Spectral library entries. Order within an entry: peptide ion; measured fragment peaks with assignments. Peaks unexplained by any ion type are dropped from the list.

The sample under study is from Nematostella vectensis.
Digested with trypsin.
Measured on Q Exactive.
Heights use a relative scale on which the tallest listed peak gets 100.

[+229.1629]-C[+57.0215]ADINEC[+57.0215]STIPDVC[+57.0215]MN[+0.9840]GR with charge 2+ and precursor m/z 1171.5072
112.087	3	immonium R-NH3
158.091	6	y1-NH3
175.118	9	y1
213.086	3	internal PD
215.113	5	y2-NH3
230.169	18	intact tag
232.139	100	y2
312.154	3	internal PDV
329.155	4	y3-H2O
347.166	11	y3
362.204	8	a1
390.199	15	b1
433.242	3	a2
461.237	6	b2
472.184	3	internal PDVC[+57.0215]
576.263	48	b3
638.236	4	y5
689.346	10	b4
737.304	26	y6
803.389	9	b5
932.432	9	b6
949.382	17	y8
1092.460	5	b7
1163.000	4	p-NH3(2+)
1179.492	3	b8
1262.531	7	b9-H2O
1280.540	7	b9
1375.613	3	b10-H2O
1393.625	7	b10
1410.572	2	y12
1766.751	3	y15
Confidence: very strong, 99%